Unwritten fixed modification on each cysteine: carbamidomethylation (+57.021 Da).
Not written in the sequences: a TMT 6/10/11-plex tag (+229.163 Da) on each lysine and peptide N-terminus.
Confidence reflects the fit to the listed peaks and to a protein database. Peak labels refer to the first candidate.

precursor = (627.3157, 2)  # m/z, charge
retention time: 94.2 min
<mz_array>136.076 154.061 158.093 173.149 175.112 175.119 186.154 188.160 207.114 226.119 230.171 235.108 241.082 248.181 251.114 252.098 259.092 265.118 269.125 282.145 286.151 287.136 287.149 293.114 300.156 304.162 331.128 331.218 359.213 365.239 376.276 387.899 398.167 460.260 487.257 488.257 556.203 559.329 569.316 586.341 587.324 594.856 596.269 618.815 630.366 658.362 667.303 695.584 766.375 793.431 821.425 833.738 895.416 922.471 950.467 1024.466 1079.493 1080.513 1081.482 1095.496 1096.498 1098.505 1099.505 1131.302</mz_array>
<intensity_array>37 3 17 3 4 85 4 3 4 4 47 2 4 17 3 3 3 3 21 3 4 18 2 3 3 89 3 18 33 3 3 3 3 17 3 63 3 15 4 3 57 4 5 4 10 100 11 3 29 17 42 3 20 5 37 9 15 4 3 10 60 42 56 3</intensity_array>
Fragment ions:
175.119 → y1
304.162 → y2
596.269 → y4
667.303 → y5
766.375 → y6
895.416 → y7
359.213 → b1
488.257 → b2
587.324 → b3
658.362 → b4
821.425 → b5
950.467 → b6
158.093 → y1-17
286.151 → y2-18
287.136 → y2-17
569.316 → b3-18
331.218 → a1
460.260 → a2
559.329 → a3
630.366 → a4
793.431 → a5
922.471 → a6
207.114 → AY-28 internal
235.108 → AY internal
241.082 → EE-18 internal
259.092 → EE internal
265.118 → YE-28 internal
282.145 → EVA-18 internal
293.114 → YE internal
300.156 → EVA internal
136.076 → immonium Y
230.171 → whole tag
Best candidate: EEVAYEER [99%]
Explained intensity: 72%; Bond coverage: 7 of 7; Protein: Heme-binding protein 1 (HEBP1, Q9NRV9); Position in protein: 27-34; Taxon: Homo sapiens; Order not fixed by the main ion series: none

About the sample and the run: The specimen is from Homo sapiens. Recorded for this sample: material: lung tissue; clinical group: never-smoker lung adenocarcinoma without EGFR or ALK alteration; extract: tryptic peptides, high-pH reversed-phase fraction, global proteome; fraction: 16. Digested with trypsin. The measurements used Q Exactive as the mass spectrometer and HCD for fragmentation.